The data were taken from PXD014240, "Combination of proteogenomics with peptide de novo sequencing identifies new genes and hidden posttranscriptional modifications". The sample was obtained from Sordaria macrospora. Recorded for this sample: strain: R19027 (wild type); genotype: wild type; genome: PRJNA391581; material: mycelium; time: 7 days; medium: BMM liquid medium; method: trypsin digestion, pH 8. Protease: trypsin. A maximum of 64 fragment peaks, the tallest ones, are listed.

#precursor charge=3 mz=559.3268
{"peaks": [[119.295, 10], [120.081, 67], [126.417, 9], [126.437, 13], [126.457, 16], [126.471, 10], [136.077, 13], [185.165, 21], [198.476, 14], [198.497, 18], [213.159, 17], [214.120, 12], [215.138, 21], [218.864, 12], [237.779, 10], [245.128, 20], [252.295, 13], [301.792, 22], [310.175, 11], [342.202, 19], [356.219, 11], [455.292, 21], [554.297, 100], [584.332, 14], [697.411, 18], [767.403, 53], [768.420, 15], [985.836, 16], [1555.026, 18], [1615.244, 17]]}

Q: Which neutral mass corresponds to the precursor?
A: The value is 1674.959 Da, the product of (m/z − 1.00728) and 3.

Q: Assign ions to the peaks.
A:
y2+ 310.175
y4+ 554.297
y6+ 767.403
b2+ 213.159
b3+ 342.202
b6+ 697.411
a2+ 185.165
internal-VN 214.120
internal-PF 245.128
internal-EIL 356.219
imm F 120.081
imm Y 136.077

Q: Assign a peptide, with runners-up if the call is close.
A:
1. IVEILEIVNVPFYK - 99%

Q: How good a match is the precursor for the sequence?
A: Theory gives m/z 559.3272; the error is then -0.6 ppm.

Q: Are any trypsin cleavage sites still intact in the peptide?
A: Count: 0.

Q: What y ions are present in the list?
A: y2, y4 and y6.